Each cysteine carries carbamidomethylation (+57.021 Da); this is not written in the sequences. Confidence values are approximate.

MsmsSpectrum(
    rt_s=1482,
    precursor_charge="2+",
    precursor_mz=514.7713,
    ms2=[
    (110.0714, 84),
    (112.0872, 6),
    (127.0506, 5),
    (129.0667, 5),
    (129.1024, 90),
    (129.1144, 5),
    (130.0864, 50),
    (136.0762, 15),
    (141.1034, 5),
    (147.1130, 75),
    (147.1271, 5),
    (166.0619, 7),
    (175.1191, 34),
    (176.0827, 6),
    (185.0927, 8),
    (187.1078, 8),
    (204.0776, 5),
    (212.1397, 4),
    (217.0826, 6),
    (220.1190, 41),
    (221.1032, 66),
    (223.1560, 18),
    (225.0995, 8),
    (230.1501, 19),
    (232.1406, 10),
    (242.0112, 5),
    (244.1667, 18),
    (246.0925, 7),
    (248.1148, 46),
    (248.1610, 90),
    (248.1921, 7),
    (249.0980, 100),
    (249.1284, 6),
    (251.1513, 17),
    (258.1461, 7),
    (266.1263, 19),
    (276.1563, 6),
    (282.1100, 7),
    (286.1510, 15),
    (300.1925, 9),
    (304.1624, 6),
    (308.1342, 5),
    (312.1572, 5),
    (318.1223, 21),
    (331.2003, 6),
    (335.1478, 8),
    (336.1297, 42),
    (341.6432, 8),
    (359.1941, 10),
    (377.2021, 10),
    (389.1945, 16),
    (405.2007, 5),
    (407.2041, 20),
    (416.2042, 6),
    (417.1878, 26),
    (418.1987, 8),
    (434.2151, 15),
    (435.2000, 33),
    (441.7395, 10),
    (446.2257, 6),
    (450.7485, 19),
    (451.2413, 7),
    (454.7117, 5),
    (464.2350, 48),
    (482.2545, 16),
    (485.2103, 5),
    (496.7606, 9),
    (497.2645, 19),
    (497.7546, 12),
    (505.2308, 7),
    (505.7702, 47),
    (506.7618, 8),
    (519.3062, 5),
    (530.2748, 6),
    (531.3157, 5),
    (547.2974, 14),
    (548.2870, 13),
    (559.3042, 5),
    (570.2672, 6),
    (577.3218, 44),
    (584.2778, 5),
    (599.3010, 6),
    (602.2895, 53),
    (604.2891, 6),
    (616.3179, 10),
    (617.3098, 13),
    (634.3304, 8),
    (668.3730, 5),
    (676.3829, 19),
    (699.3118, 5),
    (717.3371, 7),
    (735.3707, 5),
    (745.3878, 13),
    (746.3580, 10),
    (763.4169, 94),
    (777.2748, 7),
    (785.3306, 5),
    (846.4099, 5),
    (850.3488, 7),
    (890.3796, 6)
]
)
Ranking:
  QHSVLSETK, 99%
Molecular formula: C43H73N13O16; Monoisotopic mass: 1027.5298 Da; Backbone bonds with an ion: 8 of 8; Taxon: Bombyx mori; Observed mass: 1027.528 Da; Residues the ladder does not order: none
Ions assigned:
  249.10 b2-NH3
  763.42 y7
  248.16 y2
  129.10 y1-H2O
  110.07 imm H
  147.11 y1
  130.09 y1-NH3
  464.24 y4
  505.77 precursor-H2O++
  248.11 b2-H2O
  577.32 y5
  336.13 b3-NH3
  435.20 b4-NH3
  230.15 y2-H2O
  450.75 y8++
  266.13 b2
  676.38 y6
  434.22 b4-H2O
  547.30 b5-H2O
  548.29 b5-NH3
  359.19 y3-H2O
  377.20 y3
  441.74 y8-H2O++
  300.19 internal SVL
  187.11 internal SV
  335.15 b3-H2O
  634.33 b6-H2O
  225.10 internal HS
  217.08 internal SE
  446.23 y4-H2O
  559.30 y5-H2O

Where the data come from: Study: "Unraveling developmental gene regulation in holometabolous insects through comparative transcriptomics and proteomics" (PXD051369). The sample was obtained from Bombyx mori. Recorded for this sample: material: whole animal; time: egg, freshly laid (white); stage: egg. The protease here was trypsin. Instrument used: Orbitrap Exploris 480. Fragmentation used: HCD.